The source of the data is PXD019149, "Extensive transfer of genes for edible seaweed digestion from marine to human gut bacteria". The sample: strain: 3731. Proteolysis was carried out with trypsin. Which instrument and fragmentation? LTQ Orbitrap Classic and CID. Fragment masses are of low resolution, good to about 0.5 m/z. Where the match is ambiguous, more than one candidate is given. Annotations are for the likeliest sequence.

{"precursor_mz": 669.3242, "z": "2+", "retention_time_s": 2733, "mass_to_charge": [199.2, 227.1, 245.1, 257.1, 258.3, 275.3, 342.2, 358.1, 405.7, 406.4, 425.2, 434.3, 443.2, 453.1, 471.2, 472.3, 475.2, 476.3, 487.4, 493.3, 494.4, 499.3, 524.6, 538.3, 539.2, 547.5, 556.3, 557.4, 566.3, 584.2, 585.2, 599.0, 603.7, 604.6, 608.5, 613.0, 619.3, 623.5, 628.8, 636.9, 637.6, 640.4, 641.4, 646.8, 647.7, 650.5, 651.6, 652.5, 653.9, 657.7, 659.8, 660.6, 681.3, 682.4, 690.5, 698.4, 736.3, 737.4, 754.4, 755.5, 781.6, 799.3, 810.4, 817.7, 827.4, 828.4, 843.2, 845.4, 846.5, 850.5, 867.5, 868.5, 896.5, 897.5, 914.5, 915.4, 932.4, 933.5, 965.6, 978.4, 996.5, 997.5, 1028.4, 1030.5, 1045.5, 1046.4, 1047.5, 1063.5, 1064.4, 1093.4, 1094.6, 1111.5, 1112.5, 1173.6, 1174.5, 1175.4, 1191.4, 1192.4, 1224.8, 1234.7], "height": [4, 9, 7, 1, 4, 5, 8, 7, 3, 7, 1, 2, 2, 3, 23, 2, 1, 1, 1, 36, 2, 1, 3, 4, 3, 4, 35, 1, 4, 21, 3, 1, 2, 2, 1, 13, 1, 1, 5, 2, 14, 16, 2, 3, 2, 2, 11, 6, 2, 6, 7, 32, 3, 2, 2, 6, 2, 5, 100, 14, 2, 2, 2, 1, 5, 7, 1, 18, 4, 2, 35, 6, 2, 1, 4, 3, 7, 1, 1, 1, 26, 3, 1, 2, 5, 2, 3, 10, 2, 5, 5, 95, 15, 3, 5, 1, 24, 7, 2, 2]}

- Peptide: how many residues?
  It has 11 residues.

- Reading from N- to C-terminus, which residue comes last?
  Lysine, written K.

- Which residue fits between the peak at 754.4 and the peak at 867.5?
  For a gap of 113.1, the match is leucine or isoleucine (L/I), with residue mass 113.1.

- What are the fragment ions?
  275.3 -> y2 +QK, 493.3 -> y4 +SM, 640.4 -> y5 +M[+15.9949], 754.4 -> y6 +N, 867.5 -> y7 +I, 996.5 -> y8 +E, 1111.5 -> y9 +D, 556.3 -> y9++, 613.0 -> y10++ +L, 227.1 -> b2 +IL, 342.2 -> b3 +D, 471.2 -> b4 +E, 584.2 -> b5 +I, 698.4 -> b6 +N, 845.4 -> b7 +M[+15.9949], 932.4 -> b8 +S, 1063.5 -> b9 +M, 1191.4 -> b10 +Q, 736.3 -> y6-H2O, 737.4 -> y6-NH3, 1093.4 -> y9-H2O, 1094.6 -> y9-NH3, 453.1 -> b4-H2O, 566.3 -> b5-H2O, 681.3 -> b6-NH3, 827.4 -> b7-H2O, 828.4 -> b7-NH3, 914.5 -> b8-H2O, 1045.5 -> b9-H2O, 1173.6 -> b10-H2O, 1174.5 -> b10-NH3, 199.2 -> a2, 443.2 -> a4, 660.6 -> precursor-H2O++, 472.3 -> b4 isotope, 494.4 -> y4 isotope, 585.2 -> b5 isotope, 641.4 -> y5 isotope, 755.5 -> y6 isotope, 846.5 -> b7 isotope, 868.5 -> y7 isotope, 933.5 -> b8 isotope, 997.5 -> y8 isotope, 1064.4 -> b9 isotope, 1112.5 -> y9 isotope, 1175.4 -> b10-NH3 isotope, 1192.4 -> b10 isotope

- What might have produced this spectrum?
  ILDEINM[+15.9949]SMQK (almost certain, 99%)

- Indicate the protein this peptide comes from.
  DNA-binding protein (BatF92_21130, A0A0P0F5E1), residues 77 to 87.

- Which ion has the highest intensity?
  It is y6 at m/z 754.4: the last 6 residues (NMSMQK), charge 1+.

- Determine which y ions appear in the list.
  y2, y4, y5, y6, y7, y8, y9 and y10.